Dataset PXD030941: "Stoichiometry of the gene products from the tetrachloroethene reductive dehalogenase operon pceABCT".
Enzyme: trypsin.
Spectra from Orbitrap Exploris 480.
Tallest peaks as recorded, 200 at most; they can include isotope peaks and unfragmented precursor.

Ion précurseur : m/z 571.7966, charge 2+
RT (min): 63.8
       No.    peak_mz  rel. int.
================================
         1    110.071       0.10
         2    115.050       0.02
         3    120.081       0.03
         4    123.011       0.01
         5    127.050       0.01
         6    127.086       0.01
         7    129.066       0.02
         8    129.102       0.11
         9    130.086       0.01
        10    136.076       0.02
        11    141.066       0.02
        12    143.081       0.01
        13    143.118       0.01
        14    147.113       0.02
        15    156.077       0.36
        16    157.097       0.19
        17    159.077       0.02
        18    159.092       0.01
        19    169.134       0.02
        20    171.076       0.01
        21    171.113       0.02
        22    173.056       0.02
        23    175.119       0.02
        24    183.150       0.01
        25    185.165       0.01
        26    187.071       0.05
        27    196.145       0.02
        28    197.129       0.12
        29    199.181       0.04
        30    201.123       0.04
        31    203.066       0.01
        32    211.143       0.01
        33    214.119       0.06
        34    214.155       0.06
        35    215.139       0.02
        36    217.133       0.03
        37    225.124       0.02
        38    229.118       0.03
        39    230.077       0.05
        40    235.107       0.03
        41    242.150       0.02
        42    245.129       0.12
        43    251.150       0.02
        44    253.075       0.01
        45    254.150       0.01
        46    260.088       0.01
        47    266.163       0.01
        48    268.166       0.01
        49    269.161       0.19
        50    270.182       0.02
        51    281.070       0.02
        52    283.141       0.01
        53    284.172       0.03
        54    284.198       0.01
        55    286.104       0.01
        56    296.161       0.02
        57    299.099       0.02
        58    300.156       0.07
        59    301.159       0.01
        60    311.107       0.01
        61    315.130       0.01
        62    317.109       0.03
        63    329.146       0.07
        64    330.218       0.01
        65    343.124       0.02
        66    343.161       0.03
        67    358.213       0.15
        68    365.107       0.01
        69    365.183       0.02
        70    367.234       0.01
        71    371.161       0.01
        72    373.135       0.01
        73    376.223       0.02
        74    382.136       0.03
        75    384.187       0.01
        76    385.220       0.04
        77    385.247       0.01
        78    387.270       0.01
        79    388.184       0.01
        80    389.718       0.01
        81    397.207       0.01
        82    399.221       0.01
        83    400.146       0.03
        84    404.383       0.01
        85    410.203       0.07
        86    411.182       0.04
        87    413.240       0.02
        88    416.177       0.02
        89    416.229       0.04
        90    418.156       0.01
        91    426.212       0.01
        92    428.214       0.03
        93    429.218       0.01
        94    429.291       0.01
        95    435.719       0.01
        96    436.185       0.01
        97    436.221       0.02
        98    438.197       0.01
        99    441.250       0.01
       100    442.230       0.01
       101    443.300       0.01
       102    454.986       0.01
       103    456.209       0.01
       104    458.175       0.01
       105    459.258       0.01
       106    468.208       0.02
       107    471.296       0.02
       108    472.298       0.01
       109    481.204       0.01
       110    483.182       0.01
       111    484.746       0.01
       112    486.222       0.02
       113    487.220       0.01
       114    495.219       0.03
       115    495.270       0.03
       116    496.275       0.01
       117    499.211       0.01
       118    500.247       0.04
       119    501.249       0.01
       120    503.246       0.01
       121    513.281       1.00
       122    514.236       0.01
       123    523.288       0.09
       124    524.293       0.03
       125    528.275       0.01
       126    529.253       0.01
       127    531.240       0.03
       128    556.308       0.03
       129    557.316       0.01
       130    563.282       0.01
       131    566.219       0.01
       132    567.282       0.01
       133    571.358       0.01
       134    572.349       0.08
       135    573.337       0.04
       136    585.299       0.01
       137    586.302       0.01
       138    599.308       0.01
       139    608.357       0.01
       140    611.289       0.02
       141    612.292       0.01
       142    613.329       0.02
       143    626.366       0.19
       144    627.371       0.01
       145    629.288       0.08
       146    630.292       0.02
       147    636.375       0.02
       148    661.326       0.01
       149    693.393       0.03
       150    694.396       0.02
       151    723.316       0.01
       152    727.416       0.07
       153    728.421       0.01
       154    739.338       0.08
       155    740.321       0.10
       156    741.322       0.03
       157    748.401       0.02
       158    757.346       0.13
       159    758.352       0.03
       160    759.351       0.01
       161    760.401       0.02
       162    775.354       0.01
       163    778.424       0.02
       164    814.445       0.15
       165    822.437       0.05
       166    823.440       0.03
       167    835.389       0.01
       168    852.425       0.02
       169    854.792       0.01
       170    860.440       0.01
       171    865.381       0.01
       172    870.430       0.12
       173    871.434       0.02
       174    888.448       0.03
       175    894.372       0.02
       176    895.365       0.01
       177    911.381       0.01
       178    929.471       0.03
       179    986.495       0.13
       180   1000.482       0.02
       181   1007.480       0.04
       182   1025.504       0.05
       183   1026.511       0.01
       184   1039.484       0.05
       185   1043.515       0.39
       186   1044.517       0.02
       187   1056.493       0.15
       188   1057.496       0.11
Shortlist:
  VGGDSTLPFLH	99%
Modifications: none; Formula: C52H79N13O16; Mass error: +1.6 ppm; Intensity explained: 53%; Backbone bonds with an ion: 10 of 10; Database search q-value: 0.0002; Measured neutral mass: 1141.579 Da; Peptide ends: one end was not made by the enzyme
Assigned peaks: 110.071 (imm(H)), 115.050 (int GG), 120.081 (imm(F)), 129.102 (a2), 156.077 (y1), 157.097 (b2), 173.056 (int GD), 183.150 (int LP-CO), 197.129 (int TL-H2O), 203.066 (int DS), 211.143 (int LP), 214.119 (b3), 215.139 (int TL), 217.133 (int PF-CO), 230.077 (int GGD), 245.129 (int PF), 251.150 (y2-H2O), 260.088 (int GDS), 269.161 (y2), 317.109 (int GGDS), 329.146 (b4), 358.213 (int LPF), 388.184 (a5), 399.221 (int STLP), 416.177 (b5), 416.229 (y3), 459.258 (int TLPF), 471.296 (int LPFL), 472.298 (int LPFL 13C), 484.746 (y9-H2O++), 495.270 (y4-H2O), 496.275 (y4-H2O 13C), 499.211 (b6-H2O), 513.281 (y4), 563.282 (parent-NH3++), 626.366 (y5), 627.371 (y5 13C), 727.416 (y6), 728.421 (y6 13C), 814.445 (y7), 929.471 (y8), 986.495 (y9), 1025.504 (y10-H2O), 1026.511 (y10-H2O 13C), 1043.515 (y10), 1044.517 (y10 13C)